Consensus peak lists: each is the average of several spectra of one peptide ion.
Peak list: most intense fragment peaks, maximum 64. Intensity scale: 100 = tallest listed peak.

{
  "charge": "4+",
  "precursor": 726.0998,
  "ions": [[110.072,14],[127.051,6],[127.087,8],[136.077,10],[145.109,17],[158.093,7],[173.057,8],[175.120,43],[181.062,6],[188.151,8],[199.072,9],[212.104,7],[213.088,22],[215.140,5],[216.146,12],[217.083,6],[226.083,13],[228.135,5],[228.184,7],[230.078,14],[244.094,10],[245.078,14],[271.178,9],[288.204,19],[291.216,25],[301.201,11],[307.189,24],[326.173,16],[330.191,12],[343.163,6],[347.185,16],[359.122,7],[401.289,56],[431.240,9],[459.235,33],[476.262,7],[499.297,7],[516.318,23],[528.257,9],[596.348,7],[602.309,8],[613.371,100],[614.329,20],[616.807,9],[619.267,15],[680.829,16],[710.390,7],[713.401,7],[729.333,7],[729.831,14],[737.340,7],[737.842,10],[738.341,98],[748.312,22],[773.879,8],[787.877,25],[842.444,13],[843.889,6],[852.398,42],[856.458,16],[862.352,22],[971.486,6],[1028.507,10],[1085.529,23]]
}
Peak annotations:
m/z 613.371: y5
m/z 738.341: b10++
m/z 401.289: y3
m/z 175.120: y1
m/z 852.398: b12++
m/z 459.235: b3
m/z 787.877: b11++
m/z 307.189: y5++
m/z 516.318: y4
m/z 1085.529: y10
m/z 748.312: b5
m/z 213.088: int(PD)
m/z 862.352: b6
m/z 614.329: int(PK(+144.10)ED)
m/z 288.204: y2
m/z 145.109: cleaved tag
m/z 326.173: int(PDI)
m/z 856.458: y7
m/z 680.829: b9++
m/z 619.267: b4
m/z 245.078: int(ED)
m/z 729.831: b10-NH3++
m/z 230.078: int(GGD)
m/z 226.083: int(NE-H2O)
m/z 842.444: int(PK(+144.10)EDVE)
m/z 330.191: b2
m/z 216.146: b1
m/z 1028.507: y9
m/z 244.094: int(NE)
m/z 271.178: y2-NH3
m/z 431.240: a3
m/z 188.151: a1
m/z 173.057: int(GD)
m/z 729.333: b10-H2O++
m/z 158.093: y1-NH3
m/z 710.390: y6-NH3
m/z 212.104: int(NP)
m/z 596.348: y5-NH3
m/z 713.401: int(PK(+144.10)EDV)
m/z 499.297: int(PK(+144.10)E)
m/z 359.122: int(DEN)
m/z 343.163: int(LGGD)
m/z 843.889: b12-NH3++
m/z 971.486: y8
m/z 217.083: int(ED-CO)
m/z 228.135: int(LGG)
Top candidate: (+144.10)-ANEC(+57.02)ENPK(+144.10)EDVELGGDENPDIIR, 99%
Modified residues: an iTRAQ 4-plex tag on the N-terminus, carbamidomethylation on C4 and an iTRAQ 4-plex tag on K8; Chemical formula: C114[13C]6H193N33[15N]2O46S; Monoisotopic mass: 2900.3702 Da; Explained intensity: 84%

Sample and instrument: The sample was taken from Plasmodium falciparum. MS/MS fragmentation: HCD.